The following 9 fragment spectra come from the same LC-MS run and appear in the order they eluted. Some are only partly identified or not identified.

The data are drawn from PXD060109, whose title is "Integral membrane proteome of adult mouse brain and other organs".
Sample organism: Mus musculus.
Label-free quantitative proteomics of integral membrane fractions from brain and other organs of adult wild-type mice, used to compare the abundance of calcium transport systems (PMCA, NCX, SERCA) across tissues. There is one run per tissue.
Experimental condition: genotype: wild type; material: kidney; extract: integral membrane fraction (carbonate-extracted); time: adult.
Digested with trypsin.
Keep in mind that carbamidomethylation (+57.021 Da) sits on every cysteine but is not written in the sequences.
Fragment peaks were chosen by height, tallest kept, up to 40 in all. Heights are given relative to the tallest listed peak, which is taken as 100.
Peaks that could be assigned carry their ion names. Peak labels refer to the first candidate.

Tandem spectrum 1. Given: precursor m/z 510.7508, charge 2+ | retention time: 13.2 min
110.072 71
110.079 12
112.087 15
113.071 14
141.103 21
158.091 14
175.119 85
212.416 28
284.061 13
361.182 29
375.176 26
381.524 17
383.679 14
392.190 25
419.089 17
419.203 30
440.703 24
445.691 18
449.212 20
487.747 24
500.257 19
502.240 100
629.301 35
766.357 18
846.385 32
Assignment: no confident match

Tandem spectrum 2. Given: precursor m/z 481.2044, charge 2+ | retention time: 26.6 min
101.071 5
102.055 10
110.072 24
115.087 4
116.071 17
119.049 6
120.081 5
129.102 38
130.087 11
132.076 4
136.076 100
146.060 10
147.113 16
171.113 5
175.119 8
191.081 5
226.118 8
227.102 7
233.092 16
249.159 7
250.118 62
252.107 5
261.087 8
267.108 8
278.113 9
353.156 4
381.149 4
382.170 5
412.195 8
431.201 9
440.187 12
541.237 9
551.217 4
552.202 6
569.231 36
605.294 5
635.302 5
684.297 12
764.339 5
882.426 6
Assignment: unassigned

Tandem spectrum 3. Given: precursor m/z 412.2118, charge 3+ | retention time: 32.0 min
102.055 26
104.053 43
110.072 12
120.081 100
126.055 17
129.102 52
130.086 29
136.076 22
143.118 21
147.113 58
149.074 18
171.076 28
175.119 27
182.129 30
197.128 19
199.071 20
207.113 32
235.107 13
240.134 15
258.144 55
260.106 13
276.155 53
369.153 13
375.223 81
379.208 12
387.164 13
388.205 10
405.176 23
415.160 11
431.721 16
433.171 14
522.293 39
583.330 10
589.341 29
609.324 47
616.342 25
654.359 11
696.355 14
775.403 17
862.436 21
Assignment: no reliable match

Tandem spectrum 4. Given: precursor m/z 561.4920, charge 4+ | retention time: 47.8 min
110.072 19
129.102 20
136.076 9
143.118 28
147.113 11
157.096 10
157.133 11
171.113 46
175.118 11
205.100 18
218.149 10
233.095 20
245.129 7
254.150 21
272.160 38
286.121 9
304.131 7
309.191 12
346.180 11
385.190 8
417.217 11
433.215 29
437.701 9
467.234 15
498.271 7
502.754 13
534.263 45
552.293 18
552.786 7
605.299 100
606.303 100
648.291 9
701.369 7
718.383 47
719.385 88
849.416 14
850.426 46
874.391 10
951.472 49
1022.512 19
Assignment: unknown
Several fragments fit a peptide of similar m/z: VATMLATGSNR [z=2] - b2 171.11, y1 175.12, b3 272.16, y4 433.22, y5 534.26, y6 605.30, y7 718.38

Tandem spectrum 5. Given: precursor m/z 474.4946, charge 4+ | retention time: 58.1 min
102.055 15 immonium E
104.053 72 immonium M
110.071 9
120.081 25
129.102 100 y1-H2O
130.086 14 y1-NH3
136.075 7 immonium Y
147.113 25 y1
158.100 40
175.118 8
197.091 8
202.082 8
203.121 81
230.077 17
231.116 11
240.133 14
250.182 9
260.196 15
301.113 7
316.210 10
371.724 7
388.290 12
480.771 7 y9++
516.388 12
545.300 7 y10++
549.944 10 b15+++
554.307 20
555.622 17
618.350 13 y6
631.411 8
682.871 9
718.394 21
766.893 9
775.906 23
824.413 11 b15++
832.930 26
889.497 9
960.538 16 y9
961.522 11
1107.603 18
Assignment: QSPAYMKEDVKALDATK - 85%; alternatively something unlisted - 15%

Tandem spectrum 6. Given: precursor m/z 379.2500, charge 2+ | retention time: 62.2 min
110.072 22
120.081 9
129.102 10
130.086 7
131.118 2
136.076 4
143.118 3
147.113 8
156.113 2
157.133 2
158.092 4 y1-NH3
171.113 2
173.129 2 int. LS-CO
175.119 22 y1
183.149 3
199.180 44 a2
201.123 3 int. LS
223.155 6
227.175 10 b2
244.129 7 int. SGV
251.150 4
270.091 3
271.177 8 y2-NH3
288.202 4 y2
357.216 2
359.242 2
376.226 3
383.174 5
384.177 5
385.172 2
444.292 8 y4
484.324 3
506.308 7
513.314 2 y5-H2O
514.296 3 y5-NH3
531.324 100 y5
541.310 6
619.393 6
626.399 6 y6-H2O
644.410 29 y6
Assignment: ILSGVIR - 85%; alternatively something unlisted - 15%

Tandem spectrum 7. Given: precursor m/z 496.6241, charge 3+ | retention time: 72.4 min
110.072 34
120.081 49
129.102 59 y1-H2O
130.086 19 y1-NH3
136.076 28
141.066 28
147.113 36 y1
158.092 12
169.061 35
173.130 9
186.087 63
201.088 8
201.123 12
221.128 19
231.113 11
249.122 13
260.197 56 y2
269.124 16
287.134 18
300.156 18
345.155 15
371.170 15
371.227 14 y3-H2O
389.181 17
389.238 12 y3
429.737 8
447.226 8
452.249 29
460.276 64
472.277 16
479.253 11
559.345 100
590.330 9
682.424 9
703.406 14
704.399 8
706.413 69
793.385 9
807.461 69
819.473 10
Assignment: KSRQGSLVLEELK with an M+1 precursor - 25%; alternatively TVTVLAQVHPTPPK - 25%; alternatively something unlisted - 50%

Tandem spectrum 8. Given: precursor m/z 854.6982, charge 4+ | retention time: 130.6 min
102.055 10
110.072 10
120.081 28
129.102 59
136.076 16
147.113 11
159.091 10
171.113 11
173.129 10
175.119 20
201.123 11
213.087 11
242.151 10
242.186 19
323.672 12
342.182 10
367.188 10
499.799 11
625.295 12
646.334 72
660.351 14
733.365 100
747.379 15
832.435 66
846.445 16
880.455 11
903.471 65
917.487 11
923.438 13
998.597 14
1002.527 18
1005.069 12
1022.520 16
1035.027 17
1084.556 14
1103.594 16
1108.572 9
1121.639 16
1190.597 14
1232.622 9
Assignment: no reliable match

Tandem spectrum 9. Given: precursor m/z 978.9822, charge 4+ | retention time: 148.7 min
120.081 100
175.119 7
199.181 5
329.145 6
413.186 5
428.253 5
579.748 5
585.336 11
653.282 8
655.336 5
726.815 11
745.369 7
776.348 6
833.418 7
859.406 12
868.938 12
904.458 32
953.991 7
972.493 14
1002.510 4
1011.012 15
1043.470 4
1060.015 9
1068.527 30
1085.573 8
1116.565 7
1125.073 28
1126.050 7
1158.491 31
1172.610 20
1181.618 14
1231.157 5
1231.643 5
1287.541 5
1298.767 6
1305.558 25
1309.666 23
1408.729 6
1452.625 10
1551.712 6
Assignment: no peptide assigned